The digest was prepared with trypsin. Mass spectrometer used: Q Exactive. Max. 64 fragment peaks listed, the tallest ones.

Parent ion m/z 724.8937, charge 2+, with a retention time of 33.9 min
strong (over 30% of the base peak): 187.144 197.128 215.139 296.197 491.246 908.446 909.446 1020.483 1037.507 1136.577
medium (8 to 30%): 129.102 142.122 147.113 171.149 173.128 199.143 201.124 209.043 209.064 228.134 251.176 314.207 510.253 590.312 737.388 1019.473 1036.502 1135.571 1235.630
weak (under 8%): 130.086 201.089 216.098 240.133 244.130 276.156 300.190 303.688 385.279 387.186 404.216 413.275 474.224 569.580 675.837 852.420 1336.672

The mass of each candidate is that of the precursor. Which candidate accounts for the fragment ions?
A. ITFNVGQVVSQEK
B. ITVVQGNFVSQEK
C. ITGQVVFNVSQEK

Choice B (ITVVQGNFVSQEK). Match counts for b and y ions: 6 for A, 12 for B and 6 for C.

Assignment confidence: confident
Peak labels:
m/z 147.113: y1
m/z 276.156: y2
m/z 404.216: y3
m/z 491.246: y4
m/z 590.312: y5
m/z 737.388: y6
m/z 908.446: y8
m/z 1036.502: y9
m/z 1135.571: y10
m/z 215.139: b2
m/z 314.207: b3
m/z 413.275: b4
m/z 129.102: y1-H2O
m/z 130.086: y1-NH3
m/z 387.186: y3-NH3
m/z 474.224: y4-NH3
m/z 1019.473: y9-NH3
m/z 197.128: b2-H2O
m/z 296.197: b3-H2O
m/z 187.144: a2
m/z 385.279: a4
m/z 171.149: int VV-CO
m/z 173.128: int TV-CO
m/z 199.143: int VV
m/z 201.124: int TV
m/z 216.098: int SQ
m/z 228.134: int VQ
m/z 300.190: int TVV